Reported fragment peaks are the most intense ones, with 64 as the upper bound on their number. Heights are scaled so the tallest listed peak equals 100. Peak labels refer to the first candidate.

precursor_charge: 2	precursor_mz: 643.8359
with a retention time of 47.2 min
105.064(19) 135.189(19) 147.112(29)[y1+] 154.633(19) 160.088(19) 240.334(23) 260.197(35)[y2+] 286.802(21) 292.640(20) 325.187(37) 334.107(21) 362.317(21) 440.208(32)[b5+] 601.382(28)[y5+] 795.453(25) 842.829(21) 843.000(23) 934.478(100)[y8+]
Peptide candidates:
1) (-17.03)-QAGLSMDILDIK: 90%
Molecular formula: C56H95N13O19S | Error: -1.2 ppm | Share of listed intensity explained: 44% | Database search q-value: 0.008 | Neutral mass: 1285.657 Da | Stretches of unproven order: Q1-L4, M6-D7, I8-D10

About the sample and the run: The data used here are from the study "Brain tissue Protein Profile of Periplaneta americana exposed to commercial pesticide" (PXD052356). The sample originates from Periplaneta americana. The sample: material: brain tissue; treatment: commercial pesticide (Laxman Rekha). Digestion: trypsin. Note that the data were acquired on Q Exactive with HCD fragmentation.